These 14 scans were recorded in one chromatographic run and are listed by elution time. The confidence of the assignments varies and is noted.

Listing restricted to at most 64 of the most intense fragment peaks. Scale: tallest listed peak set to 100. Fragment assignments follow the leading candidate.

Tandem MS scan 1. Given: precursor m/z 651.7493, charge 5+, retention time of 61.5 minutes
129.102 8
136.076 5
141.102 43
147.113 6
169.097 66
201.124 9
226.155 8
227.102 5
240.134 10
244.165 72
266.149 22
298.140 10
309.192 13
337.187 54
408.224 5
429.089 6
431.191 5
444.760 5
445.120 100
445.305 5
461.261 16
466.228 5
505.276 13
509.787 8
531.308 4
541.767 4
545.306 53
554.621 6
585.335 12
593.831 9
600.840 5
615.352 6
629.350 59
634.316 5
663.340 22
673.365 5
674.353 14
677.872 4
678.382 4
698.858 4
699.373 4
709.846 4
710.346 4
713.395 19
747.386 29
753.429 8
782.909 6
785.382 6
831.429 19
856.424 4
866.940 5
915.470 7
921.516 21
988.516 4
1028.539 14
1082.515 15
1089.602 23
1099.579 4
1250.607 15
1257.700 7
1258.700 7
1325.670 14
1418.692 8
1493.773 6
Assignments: y1-H2O at 129.102, internal PA-CO at 141.102, y1 at 147.113, internal PA at 169.097, y2-H2O at 226.155, internal PE at 227.102, b2-H2O at 240.134, y2 at 244.165, internal PAP at 266.149, internal APE at 298.140, internal PAPA at 337.187, internal PAFD at 431.191, b9^2+ at 461.261, internal PAPEA at 466.228, internal PAPAPA at 505.276, b10^2+ at 509.787, b11^2+ at 545.306, y16^3+ at 554.621, b5 at 585.335, b12^2+ at 593.831, b13^2+ at 629.350, y12^2+ at 663.340, y6 at 674.353, b14^2+ at 677.872, y13^2+ at 698.858, b15^2+ at 713.395, y14^2+ at 747.386, b7 at 753.429, y15^2+ at 782.909, y7-H2O at 785.382, y16^2+ at 831.429, y17^2+ at 866.940, y18^2+ at 915.470, b9 at 921.516, y9 at 1028.539, b11 at 1089.602, y10 at 1099.579, b13 at 1257.700, b13 M+1 at 1258.700, y12 at 1325.670, y14 at 1493.773
What it could be:
* KEAAK[Carbamidomethyl]PAPAPAPAPAPAPAPAPEAPKEPAFDPK	0.55
* K[Carbamidomethyl]EAAKPAPAPAPAPAPAPAPAPEAPKEPAFDPK	0.10
* something unlisted	0.35
Neutral mass: 3253.710 Da

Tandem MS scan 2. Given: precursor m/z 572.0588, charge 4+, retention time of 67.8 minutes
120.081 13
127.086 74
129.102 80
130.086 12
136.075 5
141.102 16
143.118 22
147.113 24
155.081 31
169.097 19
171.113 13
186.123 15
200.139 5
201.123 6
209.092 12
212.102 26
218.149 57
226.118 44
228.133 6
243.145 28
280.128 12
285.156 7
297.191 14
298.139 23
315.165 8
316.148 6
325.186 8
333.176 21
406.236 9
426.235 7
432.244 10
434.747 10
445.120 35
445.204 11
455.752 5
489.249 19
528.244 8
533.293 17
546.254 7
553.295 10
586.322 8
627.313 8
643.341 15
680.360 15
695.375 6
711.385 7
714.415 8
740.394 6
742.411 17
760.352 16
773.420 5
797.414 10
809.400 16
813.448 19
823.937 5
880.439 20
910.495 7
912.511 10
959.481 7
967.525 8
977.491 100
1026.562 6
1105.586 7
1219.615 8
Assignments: immonium F at 120.081, a2 at 127.086, y1-H2O at 129.102, y1-NH3 at 130.086, internal PA-CO at 141.102, internal GL-CO at 143.118, y1 at 147.113, b2 at 155.081, internal PA at 169.097, internal GL at 171.113, y2-H2O at 200.139, y2-NH3 at 201.123, b3 at 212.102, y2 at 218.149, internal GVA at 228.133, internal NK at 243.145, internal PAE-H2O at 280.128, internal AVN at 285.156, a4 at 297.191, internal PAE at 298.139, y3-H2O at 315.165, y3-NH3 at 316.148, b4 at 325.186, y3 at 333.176, internal KPAE at 426.235, y4 at 432.244, internal PAEF at 445.204, y9^2+ at 489.249, y5 at 533.293, internal PAEFT at 546.254, y10^2+ at 553.295, y6 at 680.360, y13^2+ at 695.375, b7 at 740.394, y15^2+ at 773.420, b8 at 797.414, y7 at 809.400, y16^2+ at 823.937, y8 at 880.439, y9-H2O at 959.481, b10 at 967.525, y9 at 977.491, y10 at 1105.586
What it could be:
* GPGLEK[Carbamidomethyl]TGVAVNKPAEFTVDAK	0.65
* GPGLE[Carbamidomethyl]KTGVAVNKPAEFTVDAK	0.05
* something unlisted	0.30
Neutral mass: 2284.206 Da

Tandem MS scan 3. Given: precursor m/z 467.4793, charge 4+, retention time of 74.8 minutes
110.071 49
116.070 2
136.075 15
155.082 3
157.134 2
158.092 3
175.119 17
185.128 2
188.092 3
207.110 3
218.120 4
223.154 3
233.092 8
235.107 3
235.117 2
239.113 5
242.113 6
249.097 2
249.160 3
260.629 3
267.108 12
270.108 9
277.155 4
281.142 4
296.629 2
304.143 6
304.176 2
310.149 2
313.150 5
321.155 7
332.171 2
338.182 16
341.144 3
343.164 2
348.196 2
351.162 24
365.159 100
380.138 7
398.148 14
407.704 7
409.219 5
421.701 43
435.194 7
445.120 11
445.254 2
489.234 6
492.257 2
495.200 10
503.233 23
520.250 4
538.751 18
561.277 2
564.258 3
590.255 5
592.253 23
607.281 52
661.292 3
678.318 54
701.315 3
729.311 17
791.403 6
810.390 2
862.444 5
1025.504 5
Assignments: immonium H at 110.071, immonium Y at 136.075, internal T[Dehydrated]A at 155.082, internal AI-CO at 157.134, y1-NH3 at 158.092, y1 at 175.119, internal AI at 185.128, internal YA-CO at 207.110, internal YA at 235.107, internal PH at 235.117, a2 at 239.113, b2-H2O at 249.097, internal IY-CO at 249.160, b2 at 267.108, internal ADT[Dehydrated] at 270.108, internal IY at 277.155, b5^2+ at 296.629, y5^2+ at 304.143, y2-NH3 at 321.155, internal PPH at 332.171, y2 at 338.182, internal ADT[Dehydrated]A at 341.144, b6^2+ at 365.159, b3-H2O at 380.138, b3 at 398.148, y3 at 409.219, b7^2+ at 421.701, internal PPHI at 445.254, y4 at 492.257, b4 at 495.200, b8^2+ at 503.233, b9^2+ at 538.751, a5 at 564.258, y5-NH3 at 590.255, b5 at 592.253, y5 at 607.281, y6-NH3 at 661.292, y6 at 678.318, a6 at 701.315, b6 at 729.311, y7 at 791.403, y8 at 862.444, y9 at 1025.504
What it could be:
* HEMPPHIYAIADT[Dehydrated]AYR	0.90
Modifications: dehydration on T13 | From protein: Myosin-11 (MYH11, P35749) | Neutral mass: 1865.888 Da | Stretches of unproven order: H1-E2

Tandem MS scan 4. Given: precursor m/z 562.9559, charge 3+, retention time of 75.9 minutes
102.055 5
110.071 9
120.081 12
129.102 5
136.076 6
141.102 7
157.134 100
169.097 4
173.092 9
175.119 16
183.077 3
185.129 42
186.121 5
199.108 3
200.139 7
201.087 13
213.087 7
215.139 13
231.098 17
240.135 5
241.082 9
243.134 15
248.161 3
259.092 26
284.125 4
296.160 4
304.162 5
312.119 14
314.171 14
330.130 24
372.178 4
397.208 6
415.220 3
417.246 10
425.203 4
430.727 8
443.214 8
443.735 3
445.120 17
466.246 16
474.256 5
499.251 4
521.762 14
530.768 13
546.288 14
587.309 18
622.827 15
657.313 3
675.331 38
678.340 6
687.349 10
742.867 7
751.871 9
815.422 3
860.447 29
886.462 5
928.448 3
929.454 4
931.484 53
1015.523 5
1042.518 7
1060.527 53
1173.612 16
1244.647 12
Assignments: immonium E at 102.055, a2 at 157.134, internal EA-CO at 173.092, y1 at 175.119, internal EA-H2O at 183.077, b2 at 185.129, internal EA at 201.087, internal LE-CO at 215.139, internal EE-CO at 231.098, internal EE-H2O at 241.082, internal LE at 243.134, internal EE at 259.092, b3-H2O at 296.160, y2 at 304.162, internal EEA-H2O at 312.119, b3 at 314.171, internal EEA at 330.130, internal LEE at 372.178, a4 at 415.220, y3 at 417.246, b4-H2O at 425.203, y6^2+ at 430.727, b4 at 443.214, y7^2+ at 466.246, y8-H2O^2+ at 521.762, y8^2+ at 530.768, y4 at 546.288, y9^2+ at 587.309, y10^2+ at 622.827, y5 at 675.331, y11-H2O^2+ at 678.340, y11^2+ at 687.349, y12-H2O^2+ at 742.867, y12^2+ at 751.871, y6 at 860.447, y7 at 931.484, y8-H2O at 1042.518, y8 at 1060.527, y9 at 1173.612, y10 at 1244.647
What it could be:
* ALEEALEAK[Carbamidomethyl]EELER	0.90
Modifications: carbamidomethylation on K9 | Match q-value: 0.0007 | From protein: Myosin-11 (MYH11, P35749) | Neutral mass: 1685.846 Da | Stretches of unproven order: A1-L2

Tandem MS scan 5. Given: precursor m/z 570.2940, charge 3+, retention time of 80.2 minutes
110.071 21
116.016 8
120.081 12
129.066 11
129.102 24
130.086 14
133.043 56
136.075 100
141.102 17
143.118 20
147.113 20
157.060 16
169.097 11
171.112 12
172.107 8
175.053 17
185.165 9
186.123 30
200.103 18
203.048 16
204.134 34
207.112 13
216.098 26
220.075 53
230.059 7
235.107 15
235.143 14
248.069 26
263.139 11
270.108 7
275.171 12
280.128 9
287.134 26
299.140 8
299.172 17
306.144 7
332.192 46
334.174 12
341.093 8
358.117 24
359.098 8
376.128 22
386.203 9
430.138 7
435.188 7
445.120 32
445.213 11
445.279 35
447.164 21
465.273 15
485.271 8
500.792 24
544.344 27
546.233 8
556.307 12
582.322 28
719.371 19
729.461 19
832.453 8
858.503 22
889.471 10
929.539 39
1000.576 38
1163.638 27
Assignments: internal GA at 129.066, y1-H2O at 129.102, y1-NH3 at 130.086, a1 at 133.043, immonium Y at 136.075, internal AV-CO at 143.118, y1 at 147.113, internal AV at 171.112, internal QA-CO at 172.107, y2-H2O at 186.123, internal QA at 200.103, y2 at 204.134, internal YA-CO at 207.112, internal SQ at 216.098, a2 at 220.075, b2-H2O at 230.059, internal YA at 235.107, internal VY-CO at 235.143, b2 at 248.069, internal VY at 263.139, y3 at 275.171, internal SQA at 287.134, internal QAV at 299.172, internal YAA at 306.144, y4 at 332.192, internal AVY at 334.174, b3-H2O at 358.117, b3-NH3 at 359.098, b3 at 376.128, internal AEK[Carbamidomethyl] at 386.203, b4-NH3 at 430.138, internal YAAE at 435.188, y5 at 445.279, b4 at 447.164, y9^2+ at 465.273, internal AEK[Carbamidomethyl]V at 485.271, y10^2+ at 500.792, y6 at 544.344, b5 at 546.233, y11^2+ at 582.322, y7 at 729.461, y8 at 858.503, y9 at 929.539, y10 at 1000.576, y11 at 1163.638
What it could be:
* C[Carbamidomethyl]SQAVYAAEK[Carbamidomethyl]VIGAGK	0.90
Modifications: carbamidomethylation on C1 and carbamidomethylation on K10 | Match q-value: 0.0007 | From protein: Cysteine and glycine-rich protein 1 (CSRP1, P21291) | Neutral mass: 1707.860 Da | Stretches of unproven order: C1-S2

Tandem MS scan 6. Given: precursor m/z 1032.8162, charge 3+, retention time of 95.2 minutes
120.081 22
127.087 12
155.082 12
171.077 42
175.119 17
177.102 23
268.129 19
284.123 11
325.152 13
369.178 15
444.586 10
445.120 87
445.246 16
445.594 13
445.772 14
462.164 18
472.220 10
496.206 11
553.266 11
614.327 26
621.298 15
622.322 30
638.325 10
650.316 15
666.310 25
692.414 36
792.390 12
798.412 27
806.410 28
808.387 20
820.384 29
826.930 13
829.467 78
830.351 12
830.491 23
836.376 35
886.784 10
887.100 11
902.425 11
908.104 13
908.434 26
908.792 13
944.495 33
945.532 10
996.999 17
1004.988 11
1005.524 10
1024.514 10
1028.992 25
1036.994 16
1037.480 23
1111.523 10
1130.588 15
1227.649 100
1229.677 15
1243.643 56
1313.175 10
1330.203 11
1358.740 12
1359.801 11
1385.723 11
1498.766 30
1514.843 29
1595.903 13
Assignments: immonium F at 120.081, y1 at 175.119, a2 at 177.102, internal P[Oxidation]GP at 268.129, internal P[Oxidation]GP[Oxidation] at 284.123, internal GPP[Oxidation]G at 325.152, internal PP[Oxidation]GT at 369.178, internal P[Oxidation]GSM[Oxidation]G at 462.164, b5 at 472.220, internal PP[Oxidation]GP[Oxidation]D at 496.206, internal PP[Oxidation]GTPS at 553.266, y11^2+ at 614.327, y6 at 692.414, y15^2+ at 798.412, y16^2+ at 826.930, y7 at 829.467, y8 at 944.495, y20-CH4SO^2+ at 996.999, y20^2+ at 1028.992, y10 at 1130.588, y11 at 1227.649, y13 at 1385.723, y14 at 1498.766
What it could be:
* GFP[Oxidation]GPP[Oxidation]GP[Oxidation]DGLP[Oxidation]GSM[Oxidation]GPP[Oxidation]GTPSVDHGFLVTR	0.25
* GFP[Oxidation]GPP[Oxidation]GPDGLP[Oxidation]GSM[Oxidation]GP[Oxidation]P[Oxidation]GTPSVDHGFLVTR	0.10
* something unlisted	0.65
Neutral mass: 3095.427 Da

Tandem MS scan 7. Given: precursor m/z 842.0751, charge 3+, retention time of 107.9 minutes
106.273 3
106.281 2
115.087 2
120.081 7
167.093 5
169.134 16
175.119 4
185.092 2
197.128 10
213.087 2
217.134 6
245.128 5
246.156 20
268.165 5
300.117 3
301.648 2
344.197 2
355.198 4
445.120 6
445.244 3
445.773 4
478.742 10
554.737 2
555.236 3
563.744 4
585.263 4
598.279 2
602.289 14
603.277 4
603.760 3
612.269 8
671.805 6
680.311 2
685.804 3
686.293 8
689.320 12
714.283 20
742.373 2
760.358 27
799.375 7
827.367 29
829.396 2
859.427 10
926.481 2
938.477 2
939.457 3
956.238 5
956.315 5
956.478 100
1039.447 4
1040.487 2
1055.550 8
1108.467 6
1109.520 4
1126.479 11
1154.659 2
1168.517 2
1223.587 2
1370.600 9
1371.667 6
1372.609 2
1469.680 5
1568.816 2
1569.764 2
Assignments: immonium F at 120.081, internal VP-CO at 169.134, y1 at 175.119, internal SP at 185.092, internal VP at 197.128, internal PD at 213.087, internal PF-CO at 217.134, internal PF at 245.128, y2 at 246.156, internal PVA at 268.165, internal PDS at 300.117, y6^2+ at 301.648, internal PFV at 344.197, internal PVAS at 355.198, y10^2+ at 478.742, b9-H2O^2+ at 554.737, b9-H2O^2+ M+1 at 555.236, b9^2+ at 563.744, y6-NH3 at 585.263, y6 at 602.289, b10-NH3^2+ at 603.760, b10^2+ at 612.269, b11^2+ at 685.804, a5 at 686.293, y7 at 689.320, b5 at 714.283, y8 at 760.358, a6 at 799.375, b6 at 827.367, y9 at 859.427, y10-H2O at 938.477, y10-NH3 at 939.457, y10 at 956.478, b8 at 1039.447, y11 at 1055.550, b9-H2O at 1108.467, b9 at 1126.479, b11 at 1370.600, b12 at 1469.680
What it could be:
* [Carbamidomethyl]-FNEEHIPDSPFVVPVASPSGDAR	0.50
* FNEEH[Carbamidomethyl]IPDSPFVVPVASPSGDAR	0.20
* something unlisted	0.30
Neutral mass: 2523.203 Da

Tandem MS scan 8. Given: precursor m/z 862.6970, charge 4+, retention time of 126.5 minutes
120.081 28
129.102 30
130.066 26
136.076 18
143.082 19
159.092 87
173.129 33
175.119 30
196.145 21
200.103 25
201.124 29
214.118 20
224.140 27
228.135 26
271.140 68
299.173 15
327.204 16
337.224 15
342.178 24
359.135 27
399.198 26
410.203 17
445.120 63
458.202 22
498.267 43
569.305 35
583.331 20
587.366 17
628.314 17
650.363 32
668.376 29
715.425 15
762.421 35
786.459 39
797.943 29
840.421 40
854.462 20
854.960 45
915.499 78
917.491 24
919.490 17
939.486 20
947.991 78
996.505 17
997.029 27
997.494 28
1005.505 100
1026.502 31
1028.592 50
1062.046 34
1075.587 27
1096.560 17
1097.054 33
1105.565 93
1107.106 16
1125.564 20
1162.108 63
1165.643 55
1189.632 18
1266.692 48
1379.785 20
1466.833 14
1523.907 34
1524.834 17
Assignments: b2 at 143.082, immonium W at 159.092, internal LS-CO at 173.129, y1 at 175.119, internal AQ at 200.103, internal LS at 201.124, internal AGV at 228.135, b3 at 271.140, internal AGVA at 299.173, internal GVAV at 327.204, b4 at 342.178, internal GDW at 359.135, b5 at 399.198, internal VGDW at 458.202, b6 at 498.267, b7 at 569.305, y9^2+ at 583.331, y4 at 587.366, b8-H2O at 650.363, b8 at 668.376, y5 at 715.425, y13^2+ at 762.421, y6 at 786.459, y14^2+ at 797.943, b10 at 840.421, y15^2+ at 854.960, y7 at 915.499, y16^2+ at 919.490, y17-NH3^2+ at 939.486, y17^2+ at 947.991, y18-H2O^2+ at 996.505, y18^2+ at 1005.505, b11 at 1026.502, y8 at 1028.592, y19^2+ at 1062.046, y20-H2O^2+ at 1096.560, y20-NH3^2+ at 1097.054, y20^2+ at 1105.565, b12 at 1125.564, y21^2+ at 1162.108, y9 at 1165.643, y10 at 1266.692, y11 at 1379.785
What it could be:
* AAQAGVAVGDWVLSIDGENAGSLTHIEAQNK[Carbamidomethyl]IR	0.70
* something unlisted	0.30
Neutral mass: 3446.759 Da

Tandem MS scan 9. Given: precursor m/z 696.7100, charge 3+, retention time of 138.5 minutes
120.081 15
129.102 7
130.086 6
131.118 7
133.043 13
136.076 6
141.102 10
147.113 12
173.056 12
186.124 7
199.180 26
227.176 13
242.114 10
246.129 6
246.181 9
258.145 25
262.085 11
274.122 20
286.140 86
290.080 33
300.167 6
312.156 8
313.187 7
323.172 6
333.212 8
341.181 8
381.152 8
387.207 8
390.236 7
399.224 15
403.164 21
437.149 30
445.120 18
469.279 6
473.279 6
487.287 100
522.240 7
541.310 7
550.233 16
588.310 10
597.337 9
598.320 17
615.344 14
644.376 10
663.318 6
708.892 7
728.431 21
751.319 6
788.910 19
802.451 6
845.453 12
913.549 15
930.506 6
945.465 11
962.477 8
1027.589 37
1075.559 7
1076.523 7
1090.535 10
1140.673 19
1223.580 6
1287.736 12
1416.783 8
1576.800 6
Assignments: immonium F at 120.081, y1-H2O at 129.102, y1-NH3 at 130.086, immonium C(cam) at 133.043, y1 at 147.113, b2 at 173.056, internal II-CO at 199.180, internal II at 227.176, internal PGS at 242.114, internal LC[Carbamidomethyl]-CO at 246.129, y2 at 246.181, a3 at 258.145, internal C[Carbamidomethyl]E-CO at 262.085, internal LC[Carbamidomethyl] at 274.122, b3 at 286.140, internal C[Carbamidomethyl]E at 290.080, internal NK[Carbamidomethyl] at 300.167, y3 at 333.212, internal PGSV at 341.181, internal ILC[Carbamidomethyl] at 387.207, y4 at 390.236, b4 at 399.224, internal LC[Carbamidomethyl]E at 403.164, internal C[Carbamidomethyl]EF at 437.149, y5-H2O at 469.279, y5 at 487.287, internal NK[Carbamidomethyl]LQ at 541.310, internal LC[Carbamidomethyl]EF at 550.233, y6-H2O at 597.337, y6-NH3 at 598.320, y6 at 615.344, y11^2+ at 644.376, y12^2+ at 708.892, y7 at 728.431, y13^2+ at 788.910, y14^2+ at 845.453, y8 at 913.549, y9 at 1027.589, y10 at 1140.673, y11 at 1287.736, y12 at 1416.783, y13 at 1576.800
What it could be:
* DGIILC[Carbamidomethyl]EFINK[Carbamidomethyl]LQPGSVK	0.90
Modifications: carbamidomethylation on C6 and carbamidomethylation on K11 | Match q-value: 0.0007 | From protein: Calponin-1 (CNN1, P51911) | Neutral mass: 2087.108 Da | Stretches of unproven order: D1-G2

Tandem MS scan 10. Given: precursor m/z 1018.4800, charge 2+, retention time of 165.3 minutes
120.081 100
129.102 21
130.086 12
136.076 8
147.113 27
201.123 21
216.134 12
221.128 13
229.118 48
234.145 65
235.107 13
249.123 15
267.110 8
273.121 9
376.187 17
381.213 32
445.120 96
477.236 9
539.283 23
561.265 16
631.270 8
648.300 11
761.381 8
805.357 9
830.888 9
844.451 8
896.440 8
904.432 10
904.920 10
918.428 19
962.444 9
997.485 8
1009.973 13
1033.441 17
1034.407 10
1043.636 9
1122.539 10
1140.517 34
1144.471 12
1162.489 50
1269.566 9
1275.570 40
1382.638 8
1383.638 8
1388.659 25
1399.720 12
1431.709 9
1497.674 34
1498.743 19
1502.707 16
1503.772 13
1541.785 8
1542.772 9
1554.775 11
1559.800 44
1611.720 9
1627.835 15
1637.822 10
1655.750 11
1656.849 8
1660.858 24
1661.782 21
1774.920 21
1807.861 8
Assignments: immonium F at 120.081, y1-H2O at 129.102, y1-NH3 at 130.086, y1 at 147.113, a2 at 201.123, y2-H2O at 216.134, internal FT-CO at 221.128, b2 at 229.118, y2 at 234.145, internal FS at 235.107, internal FT at 249.123, internal TGN at 273.121, b3 at 376.187, y3 at 381.213, b4 at 477.236, y5 at 539.283, b6-NH3 at 631.270, b6 at 648.300, b7 at 761.381, y15^2+ at 830.888, y8 at 896.440, y16^2+ at 904.432, precursor-NH3^2+ at 1009.973, y9 at 1033.441, b10 at 1140.517, y10-H2O at 1144.471, y10 at 1162.489, y11 at 1275.570, b12 at 1382.638, b12 M+1 at 1383.638, y12 at 1388.659, b13 at 1497.674, y13 at 1502.707, b15 at 1655.750
What it could be:
* LDFTGNLIEDIEDGTFSK with a sodium ion in place of a proton (+21.982 Da); the site is not settled	0.90
From protein: Mimecan (OGN, P20774) | Neutral mass: 2034.945 Da

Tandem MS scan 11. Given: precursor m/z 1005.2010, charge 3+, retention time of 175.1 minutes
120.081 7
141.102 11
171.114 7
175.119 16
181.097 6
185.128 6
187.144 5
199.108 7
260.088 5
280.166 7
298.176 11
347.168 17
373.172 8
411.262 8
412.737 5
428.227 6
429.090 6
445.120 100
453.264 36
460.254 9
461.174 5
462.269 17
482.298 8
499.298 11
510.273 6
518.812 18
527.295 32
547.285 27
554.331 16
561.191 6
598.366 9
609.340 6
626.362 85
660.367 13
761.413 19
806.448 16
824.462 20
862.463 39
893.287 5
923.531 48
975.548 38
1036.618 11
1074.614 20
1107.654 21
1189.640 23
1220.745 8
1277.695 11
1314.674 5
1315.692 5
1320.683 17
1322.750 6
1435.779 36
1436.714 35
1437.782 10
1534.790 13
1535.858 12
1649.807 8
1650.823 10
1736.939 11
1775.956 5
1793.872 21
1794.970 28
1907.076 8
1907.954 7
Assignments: internal LG at 171.114, y1 at 175.119, internal PT-H2O at 181.097, internal LA at 185.128, internal PT at 199.108, internal GSD at 260.088, internal VPT-H2O at 280.166, internal VPT at 298.176, y3 at 347.168, internal LGSD at 373.172, internal PTVL at 411.262, b7^2+ at 412.737, b3 at 428.227, b8-H2O^2+ at 453.264, y4 at 460.254, internal DVDM at 461.174, b8^2+ at 462.269, internal PTVLA at 482.298, a4 at 499.298, b4-NH3 at 510.273, b9^2+ at 518.812, b4 at 527.295, y5 at 547.285, b10^2+ at 554.331, a5 at 598.366, b5-NH3 at 609.340, b5 at 626.362, y6 at 660.367, y7 at 761.413, b7-H2O at 806.448, b7 at 824.462, y8 at 862.463, b8 at 923.531, y9 at 975.548, b9 at 1036.618, y10 at 1074.614, b10 at 1107.654, y11 at 1189.640, b11 at 1220.745, y12 at 1320.683, y14 at 1534.790, y15 at 1649.807, y15 M+1 at 1650.823, y17 at 1793.872
What it could be:
* [Carbamidomethyl]-KQNVVPTVLALGSDVDMDVLTTLSLGDR	0.65
* K[Carbamidomethyl]QNVVPTVLALGSDVDMDVLTTLSLGDR	0.10
* something unlisted	0.25
Neutral mass: 3012.581 Da

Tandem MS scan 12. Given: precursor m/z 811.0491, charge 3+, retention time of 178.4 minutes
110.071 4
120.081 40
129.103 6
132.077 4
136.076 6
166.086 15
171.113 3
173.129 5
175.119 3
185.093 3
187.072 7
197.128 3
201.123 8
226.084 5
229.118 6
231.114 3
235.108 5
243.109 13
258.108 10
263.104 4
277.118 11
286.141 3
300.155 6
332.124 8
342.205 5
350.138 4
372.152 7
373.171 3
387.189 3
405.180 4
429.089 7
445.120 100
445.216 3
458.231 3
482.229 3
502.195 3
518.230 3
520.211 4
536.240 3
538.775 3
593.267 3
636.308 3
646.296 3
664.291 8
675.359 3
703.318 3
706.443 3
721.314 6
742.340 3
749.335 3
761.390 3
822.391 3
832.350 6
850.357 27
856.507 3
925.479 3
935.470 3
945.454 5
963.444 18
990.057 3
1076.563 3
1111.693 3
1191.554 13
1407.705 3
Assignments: immonium F at 120.081, immonium Y at 136.076, y1 at 166.086, a2 at 171.113, internal AGE at 258.108, y2-H2O at 277.118, b3 at 286.141, internal GEL at 300.155, internal DFS-H2O at 332.124, internal LLD at 342.205, internal DFS at 350.138, internal NQE at 372.152, b4 at 373.171, internal SLAD at 387.189, y3-H2O at 405.180, b5-H2O at 518.230, y4-NH3 at 520.211, b5 at 536.240, b6 at 593.267, y5 at 636.308, b7-H2O at 646.296, b7 at 664.291, b8-H2O at 703.318, b8 at 721.314, b9-H2O at 832.350, b9 at 850.357, b10 at 963.444, b12 at 1191.554
What it could be:
* TPSSYGAGELLDFSLADAVNQEF	0.99
Modifications: none | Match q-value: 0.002 | From protein: Desmin (DES, P17661) | Neutral mass: 2430.125 Da | Peptide ends: one end was not made by the enzyme | Stretches of unproven order: T1-S3, L11-D12, F13-A18, V19-E22

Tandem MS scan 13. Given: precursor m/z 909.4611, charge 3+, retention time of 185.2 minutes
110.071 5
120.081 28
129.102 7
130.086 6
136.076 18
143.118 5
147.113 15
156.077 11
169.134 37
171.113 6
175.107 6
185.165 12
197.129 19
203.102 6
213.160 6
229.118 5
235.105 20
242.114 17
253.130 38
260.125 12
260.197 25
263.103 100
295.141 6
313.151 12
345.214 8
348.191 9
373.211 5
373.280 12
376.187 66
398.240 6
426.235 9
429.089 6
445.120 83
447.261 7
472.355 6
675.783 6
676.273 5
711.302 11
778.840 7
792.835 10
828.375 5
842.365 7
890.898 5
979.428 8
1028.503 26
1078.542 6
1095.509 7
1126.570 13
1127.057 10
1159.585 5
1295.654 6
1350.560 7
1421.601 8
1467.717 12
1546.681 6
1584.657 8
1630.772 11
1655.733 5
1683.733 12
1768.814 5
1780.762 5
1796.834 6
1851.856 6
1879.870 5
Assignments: immonium F at 120.081, y1-H2O at 129.102, y1-NH3 at 130.086, immonium Y at 136.076, y1 at 147.113, internal VP-CO at 169.134, internal LV-CO at 185.165, internal VP at 197.129, internal LV at 213.160, internal DL at 229.118, a2 at 235.105, y2 at 260.197, b2 at 263.103, internal PTN-H2O at 295.141, internal PTN at 313.151, y6-NH3^2+ at 345.214, a3 at 348.191, y3 at 373.280, b3 at 376.187, internal PTNL at 426.235, internal AYVI at 447.261, y4 at 472.355, y18^2+ at 1028.503, y20^2+ at 1126.570, y11 at 1295.654, y13 at 1467.717, y14 at 1630.772
What it could be:
* FDLVPVPTNLYGDFFTGDAYVILK plus a sodium ion in place of a proton (+21.982 Da), site not determined	0.40
* something unlisted	0.60
Neutral mass: 2725.361 Da

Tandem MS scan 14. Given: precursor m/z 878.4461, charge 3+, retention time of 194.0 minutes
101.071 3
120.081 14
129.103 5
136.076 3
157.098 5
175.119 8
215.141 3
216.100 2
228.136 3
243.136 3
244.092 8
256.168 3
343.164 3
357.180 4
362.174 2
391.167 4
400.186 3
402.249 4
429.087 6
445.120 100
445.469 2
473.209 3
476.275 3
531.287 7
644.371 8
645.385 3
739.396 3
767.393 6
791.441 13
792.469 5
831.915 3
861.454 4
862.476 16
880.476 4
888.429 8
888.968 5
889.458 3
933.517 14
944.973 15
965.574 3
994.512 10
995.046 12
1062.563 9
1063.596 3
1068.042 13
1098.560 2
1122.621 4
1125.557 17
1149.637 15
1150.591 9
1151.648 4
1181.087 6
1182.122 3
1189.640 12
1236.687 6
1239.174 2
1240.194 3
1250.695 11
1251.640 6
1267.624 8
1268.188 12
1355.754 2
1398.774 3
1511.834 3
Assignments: immonium Q at 101.071, immonium F at 120.081, a2 at 129.103, b2 at 157.098, y1 at 175.119, b3 at 256.168, internal VQD at 343.164, internal IEN at 357.180, y3 at 402.249, y4 at 531.287, y5 at 644.371, y6 at 791.441, y7 at 862.476, y15^2+ at 888.429, y8 at 933.517, y16^2+ at 944.973, y17^2+ at 994.512, y9 at 1062.563, y18^2+ at 1068.042, y19^2+ at 1125.557, y20-NH3^2+ at 1181.087, y22^2+ at 1267.624
What it could be:
* VGVQDFVLLENFTSEAAFIENLR plus a sodium ion in place of a proton (+21.982 Da), site not determined	0.90
From protein: Unconventional myosin-Ic (MYO1C, O00159) | Neutral mass: 2632.316 Da

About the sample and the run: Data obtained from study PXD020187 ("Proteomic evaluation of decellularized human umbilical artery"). Species of origin: Homo sapiens. Sample details: material: umbilical artery; treatment: native (not decellularized). For digestion, trypsin was used. Instrument used: LTQ. Fragmentation used: HCD.